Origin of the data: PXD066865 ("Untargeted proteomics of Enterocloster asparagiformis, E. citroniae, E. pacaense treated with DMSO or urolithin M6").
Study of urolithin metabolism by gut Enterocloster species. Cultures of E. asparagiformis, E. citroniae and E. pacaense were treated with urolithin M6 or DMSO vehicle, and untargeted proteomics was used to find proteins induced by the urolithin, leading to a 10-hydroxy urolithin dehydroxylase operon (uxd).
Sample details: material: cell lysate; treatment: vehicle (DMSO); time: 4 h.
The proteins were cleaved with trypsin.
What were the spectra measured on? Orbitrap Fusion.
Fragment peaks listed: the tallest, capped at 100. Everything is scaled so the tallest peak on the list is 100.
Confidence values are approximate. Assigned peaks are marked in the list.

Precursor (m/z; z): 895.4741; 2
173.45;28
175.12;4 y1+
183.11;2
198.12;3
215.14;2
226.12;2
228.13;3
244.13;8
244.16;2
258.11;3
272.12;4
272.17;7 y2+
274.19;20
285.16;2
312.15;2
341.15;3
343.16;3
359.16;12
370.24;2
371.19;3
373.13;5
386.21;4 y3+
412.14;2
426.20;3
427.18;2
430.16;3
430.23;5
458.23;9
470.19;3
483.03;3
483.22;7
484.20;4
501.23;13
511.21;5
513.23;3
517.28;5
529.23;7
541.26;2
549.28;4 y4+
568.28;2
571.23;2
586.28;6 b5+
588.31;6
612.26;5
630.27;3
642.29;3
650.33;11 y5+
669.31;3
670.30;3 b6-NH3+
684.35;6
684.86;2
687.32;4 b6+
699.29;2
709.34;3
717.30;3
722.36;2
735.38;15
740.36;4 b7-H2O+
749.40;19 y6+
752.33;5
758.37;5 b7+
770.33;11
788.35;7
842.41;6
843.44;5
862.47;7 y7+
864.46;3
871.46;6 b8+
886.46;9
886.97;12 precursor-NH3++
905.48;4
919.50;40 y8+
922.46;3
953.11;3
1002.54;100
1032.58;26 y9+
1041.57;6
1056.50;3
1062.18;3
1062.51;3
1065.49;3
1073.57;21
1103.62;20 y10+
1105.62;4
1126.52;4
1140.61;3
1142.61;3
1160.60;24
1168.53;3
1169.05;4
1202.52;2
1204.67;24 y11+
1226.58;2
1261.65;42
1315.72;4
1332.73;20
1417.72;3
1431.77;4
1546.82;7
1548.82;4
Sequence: [Carbamyl]-GKDLETALGIVTYNPR
Confidence: 50%
Other contenders: GK[Carbamyl]DLETALGIVTYNPR (prob. 40%)
Same sequence; the site is what is uncertain.
Protein's organism: Enterocloster hominis